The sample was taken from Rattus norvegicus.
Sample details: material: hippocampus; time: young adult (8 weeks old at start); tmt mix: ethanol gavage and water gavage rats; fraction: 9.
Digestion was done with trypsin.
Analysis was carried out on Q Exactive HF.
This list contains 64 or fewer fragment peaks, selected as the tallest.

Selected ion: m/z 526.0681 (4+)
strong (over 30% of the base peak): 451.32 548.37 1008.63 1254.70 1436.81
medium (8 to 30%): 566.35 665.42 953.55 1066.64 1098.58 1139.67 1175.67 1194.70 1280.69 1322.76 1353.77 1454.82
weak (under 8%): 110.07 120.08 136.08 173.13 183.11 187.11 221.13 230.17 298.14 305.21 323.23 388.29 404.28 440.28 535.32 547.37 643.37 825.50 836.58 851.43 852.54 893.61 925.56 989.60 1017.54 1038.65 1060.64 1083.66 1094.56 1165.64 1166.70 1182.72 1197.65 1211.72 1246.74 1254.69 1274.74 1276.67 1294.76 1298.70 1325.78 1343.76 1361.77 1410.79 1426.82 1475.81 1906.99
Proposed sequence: (+304.21)-VK(+304.21)GDMDVTVPK(+304.21) (prob. 0.85); else (+304.21)-VK(+304.21)GDMDISVPK(+304.21) (prob. 0.10)
Another sequence also explains some of the peaks.
Chemical formula: C75[13C]21H164N16[15N]6O26S; Theoretical neutral mass: 2100.2434 Da; Precursor mass error: -0.1 ppm; Bonds covered: 10 of 10; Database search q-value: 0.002
Fragment matches, taking the likeliest candidate:
m/z 305.21: cleaved tag
m/z 404.28: b1
m/z 451.32: y1
m/z 548.37: y2
m/z 836.58: b2
m/z 893.61: b3
m/z 1008.63: b4
m/z 1139.67: b5
m/z 1254.70: b6
m/z 1325.78: a7
m/z 1353.77: b7
m/z 1426.82: a8
m/z 1436.81: b8-H2O
m/z 1454.82: b8